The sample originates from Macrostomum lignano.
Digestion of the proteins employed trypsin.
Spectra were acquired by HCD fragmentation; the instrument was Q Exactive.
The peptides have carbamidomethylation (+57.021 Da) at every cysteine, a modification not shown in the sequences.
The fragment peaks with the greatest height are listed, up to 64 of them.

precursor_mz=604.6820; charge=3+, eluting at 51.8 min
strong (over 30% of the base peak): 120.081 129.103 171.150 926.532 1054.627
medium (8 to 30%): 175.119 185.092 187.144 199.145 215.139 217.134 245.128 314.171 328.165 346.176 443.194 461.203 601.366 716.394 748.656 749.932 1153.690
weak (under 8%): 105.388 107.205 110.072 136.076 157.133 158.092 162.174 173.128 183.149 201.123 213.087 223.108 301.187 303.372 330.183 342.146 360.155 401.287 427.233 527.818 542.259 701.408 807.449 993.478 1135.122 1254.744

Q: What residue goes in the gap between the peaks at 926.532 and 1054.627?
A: Subtraction gives 128.095, which matches the residue mass of lysine (K) (128.095).

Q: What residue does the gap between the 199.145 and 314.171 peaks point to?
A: The gap is 115.026, which matches aspartate (D), residue mass 115.027.

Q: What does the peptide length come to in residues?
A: Length: 16 residues.

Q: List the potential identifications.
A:
* VVDPFTVKPIDAELLR (99%)

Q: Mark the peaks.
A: 171.150 a2, 926.532 y8, 120.081 immonium F, 1054.627 y9, 199.145 b2, 346.176 int(PFT), 601.366 y5, 217.134 int(PF-28), 185.092 int(DP-28), 245.128 int(PF), 749.932 y13^2+, 175.119 y1, 461.203 int(DPFT), 1153.690 y10, 314.171 b3, 716.394 y6, 328.165 int(PFT-18), 401.287 y3, 173.128 int(TV-28), 527.818 y9^2+, 701.408 y12^2+, 201.123 int(TV), 807.449 y14^2+, 360.155 int(DPF), 213.087 int(DP), 1254.744 y11, 301.187 y5^2+, 158.092 y1-17